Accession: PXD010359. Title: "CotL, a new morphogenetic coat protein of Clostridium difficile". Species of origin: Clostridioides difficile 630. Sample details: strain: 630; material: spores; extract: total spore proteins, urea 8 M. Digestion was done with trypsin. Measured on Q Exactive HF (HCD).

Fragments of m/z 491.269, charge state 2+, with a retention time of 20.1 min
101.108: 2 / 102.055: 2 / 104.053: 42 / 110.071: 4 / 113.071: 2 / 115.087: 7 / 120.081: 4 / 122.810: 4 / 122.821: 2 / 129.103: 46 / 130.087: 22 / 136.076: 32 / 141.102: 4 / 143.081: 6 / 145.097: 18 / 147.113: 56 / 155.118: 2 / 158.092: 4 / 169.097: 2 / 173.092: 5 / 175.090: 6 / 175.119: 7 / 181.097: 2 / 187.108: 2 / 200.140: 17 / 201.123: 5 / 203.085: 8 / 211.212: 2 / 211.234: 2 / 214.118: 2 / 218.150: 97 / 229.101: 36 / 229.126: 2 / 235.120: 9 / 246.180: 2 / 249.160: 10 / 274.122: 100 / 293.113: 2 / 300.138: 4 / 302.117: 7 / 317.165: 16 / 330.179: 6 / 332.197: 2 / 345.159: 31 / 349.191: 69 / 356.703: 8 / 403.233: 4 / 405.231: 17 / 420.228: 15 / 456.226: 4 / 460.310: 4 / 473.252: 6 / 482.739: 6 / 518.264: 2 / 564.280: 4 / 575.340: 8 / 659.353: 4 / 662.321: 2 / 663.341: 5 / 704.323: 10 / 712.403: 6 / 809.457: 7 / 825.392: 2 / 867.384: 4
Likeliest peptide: TAPHN[Deamidated]TLVK
ID confidence: 99%
Other candidates: none
Chemical formula: C43H72N12O14 | Explained intensity: 25% | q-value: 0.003 | From protein: Probable glycine dehydrogenase (decarboxylating) subunit 2 (gcvPB, Q186L4) | Protein positions: 459-467 | Protein's organism: Clostridioides difficile | Order not shown by the fragments: T1-A2, T6-L7
Labelled peaks:
101.108,imm(K)
110.071,imm(H)
129.103,y1-18
130.087,y1-17
145.097,a2
147.113,y1
173.092,b2
246.180,y2
356.703,y6^2
405.231,y7^2
460.310,y4
575.340,y5
712.403,y6
809.457,y7